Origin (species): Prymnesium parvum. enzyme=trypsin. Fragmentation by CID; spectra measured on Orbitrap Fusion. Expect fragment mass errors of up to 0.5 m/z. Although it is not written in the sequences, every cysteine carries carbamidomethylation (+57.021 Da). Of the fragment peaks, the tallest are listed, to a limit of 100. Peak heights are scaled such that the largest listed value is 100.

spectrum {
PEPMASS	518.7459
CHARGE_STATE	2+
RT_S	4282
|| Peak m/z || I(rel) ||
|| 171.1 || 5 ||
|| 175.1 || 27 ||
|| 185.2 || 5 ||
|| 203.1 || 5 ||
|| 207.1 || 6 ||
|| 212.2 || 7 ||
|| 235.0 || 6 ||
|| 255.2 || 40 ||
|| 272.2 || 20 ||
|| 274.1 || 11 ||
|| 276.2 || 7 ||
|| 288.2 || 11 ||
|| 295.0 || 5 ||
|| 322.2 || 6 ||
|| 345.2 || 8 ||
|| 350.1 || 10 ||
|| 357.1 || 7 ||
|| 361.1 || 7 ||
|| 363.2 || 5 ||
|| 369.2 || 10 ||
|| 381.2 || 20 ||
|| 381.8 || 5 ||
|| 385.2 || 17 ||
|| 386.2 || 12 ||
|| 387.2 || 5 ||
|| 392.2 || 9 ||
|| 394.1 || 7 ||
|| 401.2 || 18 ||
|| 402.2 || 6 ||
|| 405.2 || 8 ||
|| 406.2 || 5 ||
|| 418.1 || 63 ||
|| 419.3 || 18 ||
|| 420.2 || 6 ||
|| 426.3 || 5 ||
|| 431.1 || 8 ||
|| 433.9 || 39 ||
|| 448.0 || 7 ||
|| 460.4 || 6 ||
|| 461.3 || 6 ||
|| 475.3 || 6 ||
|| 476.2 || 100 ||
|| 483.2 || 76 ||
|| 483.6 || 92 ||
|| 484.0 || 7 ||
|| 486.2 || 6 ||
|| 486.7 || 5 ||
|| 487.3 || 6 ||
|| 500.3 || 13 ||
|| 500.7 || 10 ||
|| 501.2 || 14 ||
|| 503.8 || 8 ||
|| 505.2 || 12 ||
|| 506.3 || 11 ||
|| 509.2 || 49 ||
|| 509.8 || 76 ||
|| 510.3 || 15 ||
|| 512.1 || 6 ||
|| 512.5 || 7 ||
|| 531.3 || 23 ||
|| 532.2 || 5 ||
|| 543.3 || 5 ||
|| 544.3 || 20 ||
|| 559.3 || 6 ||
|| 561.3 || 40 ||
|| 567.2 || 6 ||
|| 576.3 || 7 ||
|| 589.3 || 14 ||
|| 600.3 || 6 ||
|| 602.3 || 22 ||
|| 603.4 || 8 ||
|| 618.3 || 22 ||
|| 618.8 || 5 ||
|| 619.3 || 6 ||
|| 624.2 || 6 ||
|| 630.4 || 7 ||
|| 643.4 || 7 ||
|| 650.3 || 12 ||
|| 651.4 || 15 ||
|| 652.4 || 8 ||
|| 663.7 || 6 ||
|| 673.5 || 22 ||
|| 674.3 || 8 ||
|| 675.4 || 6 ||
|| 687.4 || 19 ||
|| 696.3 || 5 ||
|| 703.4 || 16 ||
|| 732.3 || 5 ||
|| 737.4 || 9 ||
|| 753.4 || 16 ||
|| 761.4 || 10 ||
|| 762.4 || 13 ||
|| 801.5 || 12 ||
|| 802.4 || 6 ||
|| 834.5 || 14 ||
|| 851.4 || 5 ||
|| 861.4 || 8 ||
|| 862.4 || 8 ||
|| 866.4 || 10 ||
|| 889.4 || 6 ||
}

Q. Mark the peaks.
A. 175.1 y1 or a2; 203.1 b2; 288.2 y2; 401.2 y3-H2O; 418.1 y7^2; 419.3 y3; 431.1 b4-NH3; 476.2 y4; 509.8 parent-H2O^2; 543.3 b5-H2O; 544.3 b5-NH3; 561.3 b5; 589.3 y5; 600.3 b6-H2O; 618.3 b6; 703.4 y6; 732.3 b7-NH3; 834.5 y7; 862.4 b8

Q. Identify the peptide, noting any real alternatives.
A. {"SDMNIGMLR": 0.99}

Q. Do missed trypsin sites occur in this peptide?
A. No.

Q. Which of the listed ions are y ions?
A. y2, y3, y4, y5, y6 and y7.

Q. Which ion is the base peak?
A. You are looking at y4 at m/z 476.2, which corresponds to the last 4 residues (GMLR), charge 1+.